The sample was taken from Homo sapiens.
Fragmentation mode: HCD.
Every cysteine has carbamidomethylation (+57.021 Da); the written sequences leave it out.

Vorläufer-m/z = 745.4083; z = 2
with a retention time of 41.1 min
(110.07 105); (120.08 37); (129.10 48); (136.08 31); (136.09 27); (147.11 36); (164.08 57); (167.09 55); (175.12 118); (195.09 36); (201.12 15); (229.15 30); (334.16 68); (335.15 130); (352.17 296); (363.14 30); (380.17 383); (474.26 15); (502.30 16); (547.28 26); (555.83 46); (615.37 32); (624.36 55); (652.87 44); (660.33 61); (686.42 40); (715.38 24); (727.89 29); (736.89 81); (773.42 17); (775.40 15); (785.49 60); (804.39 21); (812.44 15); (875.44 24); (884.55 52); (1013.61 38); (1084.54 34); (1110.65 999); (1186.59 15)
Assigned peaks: 110.07 H immonium, 167.09 int GH-CO, 175.12 y(1), 195.09 int GH, 352.17 a(4), 363.14 b(4)-NH3, 380.17 b(4), 502.30 y(4), 555.83 y(10)^2+, 615.37 y(5), 624.36 y(11)^2+, 652.87 y(12)^2+, 686.42 y(6), 736.89 precursor-NH3^2+, 785.49 y(7), 804.39 b(8), 875.44 b(9), 884.55 y(8), 1013.61 y(9), 1110.65 y(10)
Proposed peptide: ANGHPEVVALLVDR - 99%
Mods: none | Monoisotopic mass: 1488.8049 Da | Precursor error: -1.9 ppm | Cleavages seen: 10 of 13 | Protein's organism: Homo sapiens | Order taken from the database: A1-N2, L11-D13